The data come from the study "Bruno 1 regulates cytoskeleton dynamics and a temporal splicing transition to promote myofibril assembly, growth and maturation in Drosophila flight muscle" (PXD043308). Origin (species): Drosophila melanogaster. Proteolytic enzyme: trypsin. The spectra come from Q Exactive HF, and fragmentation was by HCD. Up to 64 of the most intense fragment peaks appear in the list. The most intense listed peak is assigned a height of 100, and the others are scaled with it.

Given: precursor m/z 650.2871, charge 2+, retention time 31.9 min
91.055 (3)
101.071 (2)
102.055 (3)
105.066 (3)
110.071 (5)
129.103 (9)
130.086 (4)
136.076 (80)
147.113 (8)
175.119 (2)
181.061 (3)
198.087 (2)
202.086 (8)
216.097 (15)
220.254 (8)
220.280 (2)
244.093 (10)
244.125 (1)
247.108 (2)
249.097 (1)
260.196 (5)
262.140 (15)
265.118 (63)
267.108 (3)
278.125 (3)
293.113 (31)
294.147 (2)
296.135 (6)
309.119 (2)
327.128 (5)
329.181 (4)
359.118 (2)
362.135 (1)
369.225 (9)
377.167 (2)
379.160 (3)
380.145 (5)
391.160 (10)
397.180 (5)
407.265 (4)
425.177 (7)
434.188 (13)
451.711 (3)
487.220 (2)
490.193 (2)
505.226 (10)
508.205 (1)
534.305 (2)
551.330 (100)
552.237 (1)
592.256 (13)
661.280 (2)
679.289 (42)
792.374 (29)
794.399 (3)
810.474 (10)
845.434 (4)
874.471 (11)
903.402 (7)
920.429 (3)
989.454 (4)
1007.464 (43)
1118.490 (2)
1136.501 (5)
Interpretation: YQ[+0.9840]SQLSSAGDDK, 99%
Modifications: deamidation on Q2
Monoisotopic mass: 1298.5626 Da
Error: -2.3 ppm
Intensity explained: 65%
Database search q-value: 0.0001
Organism: Drosophila melanogaster
Order not fixed by the main ion series: none
Assigned peaks: 101.071 imm. Q, 129.103 y1-H2O+, 130.086 y1-NH3+, 136.076 imm. Y, 147.113 y1+, 198.087 internal SQ-H2O, 216.097 internal SQ, 244.093 internal AGD, 262.140 y2+, 265.118 a2+, 293.113 b2+, 329.181 internal SQL, 359.118 internal AGDD, 362.135 b3-H2O+, 377.167 y3+, 380.145 b3+, 434.188 y4+, 451.711 y9-H2O++, 487.220 y5-H2O+, 490.193 b4-H2O+, 505.226 y5+, 508.205 b4+, 592.256 y6+, 661.280 y7-H2O+, 679.289 y7+, 792.374 y8+, 903.402 y9-NH3+, 920.429 y9+, 989.454 y10-H2O+, 1007.464 y10+, 1118.490 y11-H2O+, 1136.501 y11+